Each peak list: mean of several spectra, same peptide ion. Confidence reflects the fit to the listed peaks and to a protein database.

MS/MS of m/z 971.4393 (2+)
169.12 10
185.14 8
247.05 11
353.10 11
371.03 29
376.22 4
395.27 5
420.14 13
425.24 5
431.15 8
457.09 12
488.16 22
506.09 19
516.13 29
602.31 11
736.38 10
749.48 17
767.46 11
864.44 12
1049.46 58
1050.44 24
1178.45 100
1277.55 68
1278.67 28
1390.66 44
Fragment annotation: 749.48 is y7 | 1049.46 is y9 +WN | 1178.45 is y10 +E | 1277.55 is y11 +V | 1390.66 is y12 +L | 602.31 is y6-H2O | 169.12 is b2-H2O | 371.03 is b4-H2O | 736.38 is a7 | 516.13 is y9-H2O^2 or y5-NH3 | 1050.44 is y9 M+1 | 1278.67 is y11 M+1
Rank 1: EGDSYLVEWNESEGSIK, high, 90%
Modifications: none
Formula: C84H124N20O33
Theoretical neutral mass: 1940.8640 Da
Order not shown by the fragments: E1-Y5, W9-N10, E11-K17

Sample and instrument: The origin of the sample is Zea mays. How were the ions fragmented? By HCD. Low-resolution MS/MS; allow 0.5 m/z on fragment masses.